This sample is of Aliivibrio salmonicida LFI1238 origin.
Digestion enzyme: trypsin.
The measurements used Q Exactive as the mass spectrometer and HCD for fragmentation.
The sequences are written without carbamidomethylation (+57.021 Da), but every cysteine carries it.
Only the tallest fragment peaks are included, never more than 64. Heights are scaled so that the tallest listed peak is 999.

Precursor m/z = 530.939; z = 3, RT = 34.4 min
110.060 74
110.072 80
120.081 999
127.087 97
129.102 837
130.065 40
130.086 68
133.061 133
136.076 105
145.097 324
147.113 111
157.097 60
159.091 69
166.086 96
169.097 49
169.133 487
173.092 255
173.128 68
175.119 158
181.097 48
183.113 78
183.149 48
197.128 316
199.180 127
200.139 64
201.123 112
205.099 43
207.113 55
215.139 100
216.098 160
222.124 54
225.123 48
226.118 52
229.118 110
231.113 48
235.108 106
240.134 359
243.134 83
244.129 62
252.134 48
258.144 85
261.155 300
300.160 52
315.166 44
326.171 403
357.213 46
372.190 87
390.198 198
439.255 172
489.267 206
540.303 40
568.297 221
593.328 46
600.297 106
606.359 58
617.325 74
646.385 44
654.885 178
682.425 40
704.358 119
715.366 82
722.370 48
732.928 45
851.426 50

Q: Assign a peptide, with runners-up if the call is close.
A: ATPVELEFSQVEKN - 99%

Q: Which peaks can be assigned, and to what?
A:
* 120.081 = imm. F
* 133.061 = y1
* 145.097 = a2
* 173.092 = b2
* 244.129 = y2-17
* 252.134 = b3-18
* 261.155 = y2
* 300.160 = y5-18^2+
* 315.166 = int SQV
* 326.171 = int PVE
* 357.213 = int VEK
* 372.190 = y3-18
* 390.198 = y3
* 439.255 = int PVEL
* 489.267 = y4
* 568.297 = int PVELE
* 593.328 = b6-18
* 600.297 = y5-17
* 617.325 = y5
* 704.358 = y6
* 715.366 = int PVELEF
* 722.370 = b7-18
* 851.426 = y7

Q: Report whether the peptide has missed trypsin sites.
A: 1, located after K13.

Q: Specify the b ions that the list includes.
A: b2.

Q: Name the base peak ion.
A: The peak at m/z 120.081 belongs to imm. F, i.e. the immonium ion of phenylalanine.